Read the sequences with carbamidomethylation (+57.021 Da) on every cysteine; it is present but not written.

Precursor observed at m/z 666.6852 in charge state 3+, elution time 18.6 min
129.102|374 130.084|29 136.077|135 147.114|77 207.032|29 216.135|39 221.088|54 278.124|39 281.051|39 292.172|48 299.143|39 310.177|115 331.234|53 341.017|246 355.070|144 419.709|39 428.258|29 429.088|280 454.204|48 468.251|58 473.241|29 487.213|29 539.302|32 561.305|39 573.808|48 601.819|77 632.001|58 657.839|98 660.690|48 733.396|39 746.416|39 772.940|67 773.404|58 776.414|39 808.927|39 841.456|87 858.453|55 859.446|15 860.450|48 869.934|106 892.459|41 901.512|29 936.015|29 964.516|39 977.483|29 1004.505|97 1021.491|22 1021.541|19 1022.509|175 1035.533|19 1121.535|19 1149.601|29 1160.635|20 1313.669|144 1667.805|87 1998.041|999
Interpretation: AGSTHLDRPVFANVSDAIK
Reliability: 90%
Alternatives: n/a
Calculated mass: 1997.0330 Da
Precursor mass error: +0.4 ppm
Precursor neutral mass: 1997.034 Da
Peak annotations:
129.102	y1-H2O
130.084	y1-NH3
147.114	y1
331.234	y3
419.709	b8^2
428.258	y4-H2O
454.204	b5
660.690	precursor-H2O^3
746.416	y7
772.940	y14^2
841.456	y15^2
869.934	b17^2
964.516	y9
1160.635	y11
1667.805	b16
1998.041	precursor

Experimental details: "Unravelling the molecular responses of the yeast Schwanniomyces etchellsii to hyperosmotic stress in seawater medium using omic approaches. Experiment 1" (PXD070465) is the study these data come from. Sample details: organism: Schwanniomyces etchellsii; strain: CECT 11406; material: yeast cells. Digestion was done with trypsin. The mass spectrometer used for acquisition was TripleTOF 6600+.